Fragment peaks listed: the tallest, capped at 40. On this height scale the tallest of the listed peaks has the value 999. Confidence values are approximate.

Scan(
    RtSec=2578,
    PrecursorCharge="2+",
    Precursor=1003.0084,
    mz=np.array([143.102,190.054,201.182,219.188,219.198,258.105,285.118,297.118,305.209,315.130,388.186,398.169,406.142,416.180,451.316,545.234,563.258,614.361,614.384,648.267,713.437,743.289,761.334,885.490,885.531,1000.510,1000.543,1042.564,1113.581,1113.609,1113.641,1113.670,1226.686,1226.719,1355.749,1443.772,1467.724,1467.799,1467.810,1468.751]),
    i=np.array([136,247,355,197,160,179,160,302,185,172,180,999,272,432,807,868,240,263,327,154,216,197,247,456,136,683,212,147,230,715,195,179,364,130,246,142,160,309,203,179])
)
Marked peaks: {"451.316": "y1 +K[+304.2054]", "614.384": "y2 +Y", "713.437": "y3 +V", "885.490": "y5 +GD", "1000.510": "y6 +D", "1113.609": "y7 +I", "1226.686": "y8 +I", "1355.749": "y9 +E", "258.105": "b3 +[+42.0106]-AGS", "315.130": "b4 +G", "416.180": "b5 +T", "297.118": "b4-H2O", "398.169": "b5-H2O", "545.234": "b6-H2O", "305.209": "intact tag"}
Proposed peptide: [+42.0106]-AGSGTFSEIIDGDVYK[+304.2054], probability 99%
Mods: acetylation on the N-terminus and an iTRAQ 8-plex tag on K16
Calculated mass: 2003.9995 Da
Mass error: +1.4 ppm
Intensity explained: 58%
Backbone bonds with an ion: 11 of 15
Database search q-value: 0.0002
Order not shown by the fragments: A1-S3, F6-S7, G12-D13

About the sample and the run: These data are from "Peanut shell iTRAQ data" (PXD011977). The sample was sourced from Arachis hypogaea. Experimental condition: run type: fraction series; material: shell; extract: high-pH reversed-phase peptide fraction; itraq channels: mixed treatment conditions. The protease used was trypsin. The spectra were recorded on TripleTOF 5600.